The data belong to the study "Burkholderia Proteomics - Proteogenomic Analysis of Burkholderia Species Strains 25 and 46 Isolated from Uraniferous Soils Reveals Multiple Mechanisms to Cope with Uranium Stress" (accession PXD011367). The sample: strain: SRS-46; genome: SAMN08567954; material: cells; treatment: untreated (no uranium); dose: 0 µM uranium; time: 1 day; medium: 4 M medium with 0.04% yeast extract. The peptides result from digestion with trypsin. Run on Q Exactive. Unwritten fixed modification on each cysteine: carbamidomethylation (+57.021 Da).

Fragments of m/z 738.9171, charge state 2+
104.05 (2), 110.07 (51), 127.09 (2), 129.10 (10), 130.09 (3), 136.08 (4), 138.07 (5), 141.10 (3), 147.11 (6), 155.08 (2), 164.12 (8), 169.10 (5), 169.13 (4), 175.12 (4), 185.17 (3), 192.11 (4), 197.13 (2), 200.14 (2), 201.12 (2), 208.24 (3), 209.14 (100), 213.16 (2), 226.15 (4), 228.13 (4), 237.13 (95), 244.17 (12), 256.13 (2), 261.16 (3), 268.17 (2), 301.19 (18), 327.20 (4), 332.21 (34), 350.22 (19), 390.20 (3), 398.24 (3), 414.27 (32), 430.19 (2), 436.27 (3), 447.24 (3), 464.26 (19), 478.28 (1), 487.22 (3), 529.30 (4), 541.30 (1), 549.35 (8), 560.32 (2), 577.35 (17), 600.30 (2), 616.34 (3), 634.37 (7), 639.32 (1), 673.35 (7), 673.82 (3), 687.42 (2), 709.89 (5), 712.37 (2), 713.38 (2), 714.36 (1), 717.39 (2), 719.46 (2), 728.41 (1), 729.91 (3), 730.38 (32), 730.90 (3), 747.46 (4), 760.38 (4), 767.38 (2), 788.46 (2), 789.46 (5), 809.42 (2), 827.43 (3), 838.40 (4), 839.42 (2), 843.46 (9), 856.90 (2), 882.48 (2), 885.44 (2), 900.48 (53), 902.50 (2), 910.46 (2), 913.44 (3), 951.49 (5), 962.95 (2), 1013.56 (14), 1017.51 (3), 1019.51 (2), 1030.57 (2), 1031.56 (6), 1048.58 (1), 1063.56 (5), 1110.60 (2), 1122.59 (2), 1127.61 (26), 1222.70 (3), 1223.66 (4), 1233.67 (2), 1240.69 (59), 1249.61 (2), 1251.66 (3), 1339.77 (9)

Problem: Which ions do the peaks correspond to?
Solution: 110.07 imm H | 127.09 int(GP-CO) | 129.10 y1-H2O | 130.09 y1-NH3 | 147.11 y1 | 155.08 int(GP) | 185.17 int(VI-CO) | 200.14 int(IN-CO) | 209.14 a2 | 213.16 int(VI) | 226.15 y2-H2O | 228.13 int(IN) | 237.13 b2 | 244.17 y2 | 268.17 int(LGP) | 301.19 y3 | 327.20 int(VIN) | 332.21 b3-H2O | 350.22 b3 | 398.24 int(INIG) | 414.27 y4 | 436.27 a4 | 447.24 b4-NH3 | 464.26 b4 | 529.30 y5 | 549.35 a5 | 560.32 b5-NH3 | 577.35 b5 | 634.37 b6 | 673.35 y7 | 712.37 y8-H2O | 729.91 precursor-H2O++ | 730.38 y8 | 747.46 b7 | 843.46 y9 | 900.48 y10 | 1013.56 y11 | 1063.56 b11 | 1127.61 y12 | 1223.66 y13-NH3 | 1233.67 b13 | 1240.69 y13 | 1339.77 y14

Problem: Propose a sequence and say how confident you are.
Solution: HVINIGIGGSDLGPK
How sure: confident